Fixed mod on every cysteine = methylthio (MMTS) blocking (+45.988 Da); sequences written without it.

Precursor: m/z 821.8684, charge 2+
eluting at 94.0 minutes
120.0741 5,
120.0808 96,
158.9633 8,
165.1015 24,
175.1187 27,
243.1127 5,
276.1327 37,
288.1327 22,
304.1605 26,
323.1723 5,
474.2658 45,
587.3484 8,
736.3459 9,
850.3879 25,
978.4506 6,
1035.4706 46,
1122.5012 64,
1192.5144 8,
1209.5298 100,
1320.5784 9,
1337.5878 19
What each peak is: y11 1209.5298; imm F 120.0808; y10 1122.5012; y9 1035.4706; y4 474.2658; internal FQ 276.1327; y1 175.1187; y2 304.1605; y7 850.3879; b3-H2O 288.1327; y12 1337.5878; y6 736.3459; y5 587.3484; y11-NH3 1192.5144; y8 978.4506
Peptide: GTFQSSGQNCIGIER
ID confidence: near certain
PTMs: only the fixed ones; Chemical formula: C66H107N21O24S2; Calculated mass: 1641.7239 Da; Precursor mass error: -1.0 ppm; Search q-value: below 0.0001; Protein's organism: Saccharomyces cerevisiae; Neutral mass: 1641.722 Da

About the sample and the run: This one is from Saccharomyces cerevisiae. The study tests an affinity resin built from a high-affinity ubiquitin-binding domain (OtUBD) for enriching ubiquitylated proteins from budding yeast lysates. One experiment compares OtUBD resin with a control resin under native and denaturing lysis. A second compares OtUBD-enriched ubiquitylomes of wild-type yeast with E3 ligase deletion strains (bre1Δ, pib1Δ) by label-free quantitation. Sample conditions: material: whole cell lysate, affinity pulldown eluate; medium: YPD; time: mid-exponential phase. For digestion, trypsin was used. Instrument for these spectra: Q Exactive.